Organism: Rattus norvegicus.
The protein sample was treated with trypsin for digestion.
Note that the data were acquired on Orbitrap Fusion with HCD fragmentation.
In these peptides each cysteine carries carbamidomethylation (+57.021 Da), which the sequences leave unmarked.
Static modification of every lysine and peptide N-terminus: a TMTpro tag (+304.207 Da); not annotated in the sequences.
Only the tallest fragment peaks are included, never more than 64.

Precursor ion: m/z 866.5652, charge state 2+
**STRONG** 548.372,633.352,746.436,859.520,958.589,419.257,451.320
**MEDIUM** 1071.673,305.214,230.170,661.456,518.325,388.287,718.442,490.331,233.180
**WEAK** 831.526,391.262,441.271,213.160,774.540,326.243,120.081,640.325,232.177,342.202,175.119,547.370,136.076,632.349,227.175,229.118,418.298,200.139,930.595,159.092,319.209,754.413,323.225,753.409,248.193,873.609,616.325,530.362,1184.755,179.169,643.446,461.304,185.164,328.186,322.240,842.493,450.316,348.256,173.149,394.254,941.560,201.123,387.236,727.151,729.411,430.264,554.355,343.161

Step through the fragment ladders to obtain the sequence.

A neutral mass of 1731.116 Da follows from the precursor at m/z 866.5652 with charge 2+.

For the y series, read from the C-terminus and start from water plus a proton (19.018):
y1 451.320: +432.302 = K(+304.21)
y2 548.372: +97.052 = P
y3 661.456: +113.084 = L/I
y4 774.540: +113.084 = L/I
y5 873.609: +99.069 = V
The last y ion falls 858.51 short of MH+, which corresponds to a stretch that the mass alone does not identify

With a proton (1.007) as the starting point, the b ladder from the N-terminus reads:
b1 419.257: +418.250 = N with the terminal +304.21
b2 518.325: +99.068 = V
b3 633.352: +115.027 = D
b4 746.436: +113.084 = L/I
b5 859.520: +113.084 = L/I
b6 958.589: +99.069 = V
b7 1071.673: +113.084 = L/I
b8 1184.755: +113.082 = L/I
Spacing between the final b ion and MH+ minus water: 529.36 = a gap that could be K(+304.21) + P

The peptide NVDIIVLLPK is the match, with a theoretical mass of 1731.116 Da. Caveat: nothing in these steps tells L from I.

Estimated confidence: 0.99
Fragment ions: 185.164 int IV-28, 201.123 int DI-28, 213.160 int IV, 227.175 int II, 229.118 int DI, 305.214 whole tag, 326.243 int IIV, 328.186 int VDI, 342.202 int DII, 391.262 a1, 419.257 b1, 441.271 int VDII, 451.320 y1, 490.331 a2, 518.325 b2, 530.362 y2-18, 548.372 y2, 616.325 b3-17, 633.352 b3, 643.446 y3-18, 661.456 y3, 718.442 a4, 729.411 b4-17, 746.436 b4, 774.540 y4, 831.526 a5, 842.493 b5-17, 859.520 b5, 873.609 y5, 930.595 a6, 941.560 b6-17, 958.589 b6, 1071.673 b7, 1184.755 b8